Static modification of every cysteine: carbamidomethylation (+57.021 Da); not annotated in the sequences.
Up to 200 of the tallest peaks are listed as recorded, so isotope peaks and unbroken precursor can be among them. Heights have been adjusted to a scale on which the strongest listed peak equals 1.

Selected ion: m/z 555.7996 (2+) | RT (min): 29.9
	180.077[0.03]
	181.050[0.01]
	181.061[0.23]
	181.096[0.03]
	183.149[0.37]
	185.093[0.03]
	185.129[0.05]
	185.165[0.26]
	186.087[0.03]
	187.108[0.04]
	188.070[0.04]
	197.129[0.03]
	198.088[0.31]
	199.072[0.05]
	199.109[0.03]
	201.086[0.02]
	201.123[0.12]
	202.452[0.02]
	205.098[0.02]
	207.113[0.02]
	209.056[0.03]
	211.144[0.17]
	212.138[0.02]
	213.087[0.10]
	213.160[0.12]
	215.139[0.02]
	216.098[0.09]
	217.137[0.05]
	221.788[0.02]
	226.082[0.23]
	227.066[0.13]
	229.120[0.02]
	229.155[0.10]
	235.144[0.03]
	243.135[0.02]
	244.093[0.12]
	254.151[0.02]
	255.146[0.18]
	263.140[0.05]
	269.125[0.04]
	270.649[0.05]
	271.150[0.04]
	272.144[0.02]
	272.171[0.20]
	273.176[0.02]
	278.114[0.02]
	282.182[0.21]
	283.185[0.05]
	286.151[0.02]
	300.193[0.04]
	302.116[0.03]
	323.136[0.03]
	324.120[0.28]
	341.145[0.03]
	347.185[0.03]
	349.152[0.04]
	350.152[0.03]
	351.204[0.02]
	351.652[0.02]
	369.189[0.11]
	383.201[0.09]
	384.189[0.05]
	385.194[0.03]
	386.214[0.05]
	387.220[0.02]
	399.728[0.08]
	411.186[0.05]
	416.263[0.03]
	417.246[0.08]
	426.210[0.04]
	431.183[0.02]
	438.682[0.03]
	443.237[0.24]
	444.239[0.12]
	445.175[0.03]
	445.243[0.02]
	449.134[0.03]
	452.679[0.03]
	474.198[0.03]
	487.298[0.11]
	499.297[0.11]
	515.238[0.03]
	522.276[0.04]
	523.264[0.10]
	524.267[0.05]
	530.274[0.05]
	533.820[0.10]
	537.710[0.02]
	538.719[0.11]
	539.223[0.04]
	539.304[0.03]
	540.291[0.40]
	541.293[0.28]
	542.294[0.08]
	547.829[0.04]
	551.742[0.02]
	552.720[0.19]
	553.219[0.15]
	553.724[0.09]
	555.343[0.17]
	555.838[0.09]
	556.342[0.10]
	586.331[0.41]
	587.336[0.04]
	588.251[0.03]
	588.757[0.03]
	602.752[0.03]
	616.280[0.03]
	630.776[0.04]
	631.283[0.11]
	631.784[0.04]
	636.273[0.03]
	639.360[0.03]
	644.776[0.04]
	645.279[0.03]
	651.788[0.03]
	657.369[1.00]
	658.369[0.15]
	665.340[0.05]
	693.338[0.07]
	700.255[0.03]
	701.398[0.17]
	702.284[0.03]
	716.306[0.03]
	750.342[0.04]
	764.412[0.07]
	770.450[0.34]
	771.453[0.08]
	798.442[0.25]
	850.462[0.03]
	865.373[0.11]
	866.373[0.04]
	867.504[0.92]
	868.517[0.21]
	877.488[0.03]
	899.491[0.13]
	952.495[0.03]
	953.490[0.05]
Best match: QDPLASLNPR
Posterior probability: 0.99
Calculated mass: 1109.5829 Da
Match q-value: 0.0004
Measured neutral mass: 1109.585 Da
Peptide ends: one end was not made by the enzyme
Residues whose order the peaks leave open: Q1-D2, P9-R10
Fragment assignments: 272.171 is y2 | 386.214 is y3 | 499.297 is y4 | 586.331 is y5 | 657.369 is y6 | 770.450 is y7 | 867.504 is y8 | 244.093 is b2 | 341.145 is b3 | 255.146 is y2-NH3 | 369.189 is y3-NH3 | 639.360 is y6-H2O | 226.082 is b2-H2O | 227.066 is b2-NH3 | 323.136 is b3-H2O | 324.120 is b3-NH3 | 216.098 is a2 | 183.149 is internal PL-CO | 185.093 is internal DP-CO | 185.129 is internal LA | 201.123 is internal SL | 211.144 is internal PL | 213.087 is internal DP | 282.182 is internal PLA | 273.176 is y2 13C | 283.185 is internal PLA 13C | 387.220 is y3 13C | 587.336 is y5 13C | 658.369 is y6 13C | 771.453 is y7 13C

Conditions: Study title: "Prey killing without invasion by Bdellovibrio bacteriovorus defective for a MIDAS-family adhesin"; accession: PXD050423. Experimental condition: organism: Escherichia coli prey with Bdellovibrio bacteriovorus predator; strain: B. bacteriovorus HD100 Δbd0875 on E. coli S17-1; material: empty bdelloplasts enriched by Percoll gradient; genotype: predator deletion of bd0875 (MIDAS adhesin). The protein sample was treated with trypsin for digestion. Instrument and fragmentation method: Q Exactive, HCD.